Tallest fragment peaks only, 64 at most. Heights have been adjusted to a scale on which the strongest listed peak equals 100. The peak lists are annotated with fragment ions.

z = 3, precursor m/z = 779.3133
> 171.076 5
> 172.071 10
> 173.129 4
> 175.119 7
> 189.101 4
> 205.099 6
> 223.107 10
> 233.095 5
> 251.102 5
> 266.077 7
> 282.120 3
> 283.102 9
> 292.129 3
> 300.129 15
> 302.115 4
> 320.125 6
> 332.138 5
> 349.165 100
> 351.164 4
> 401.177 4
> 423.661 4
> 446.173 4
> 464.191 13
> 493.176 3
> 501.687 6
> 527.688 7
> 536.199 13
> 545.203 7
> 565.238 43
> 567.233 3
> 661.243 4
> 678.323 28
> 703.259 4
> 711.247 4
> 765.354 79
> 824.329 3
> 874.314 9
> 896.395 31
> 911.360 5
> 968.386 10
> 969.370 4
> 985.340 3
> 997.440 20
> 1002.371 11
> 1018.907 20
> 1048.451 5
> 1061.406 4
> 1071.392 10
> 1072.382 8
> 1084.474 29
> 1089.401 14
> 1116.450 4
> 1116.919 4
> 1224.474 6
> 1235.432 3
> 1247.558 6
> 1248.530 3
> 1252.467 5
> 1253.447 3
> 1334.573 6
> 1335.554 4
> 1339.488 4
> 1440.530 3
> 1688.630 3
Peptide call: no peptide assigned

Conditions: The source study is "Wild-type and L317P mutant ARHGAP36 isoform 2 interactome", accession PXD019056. The sample was prepared from Mus musculus. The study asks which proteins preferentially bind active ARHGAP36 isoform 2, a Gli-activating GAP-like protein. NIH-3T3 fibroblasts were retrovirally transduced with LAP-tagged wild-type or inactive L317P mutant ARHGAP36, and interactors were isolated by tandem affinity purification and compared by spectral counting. The sample: strain: NIH-3T3; material: fibroblast cells; treatment: retroviral transduction of ARHGAP36-LAP; time: 24 hours after transduction; medium: DMEM with 10% calf serum; extract: LAP tandem affinity purification (anti-GFP and S-protein beads), on-bead digest. Peptides were generated by digestion with trypsin.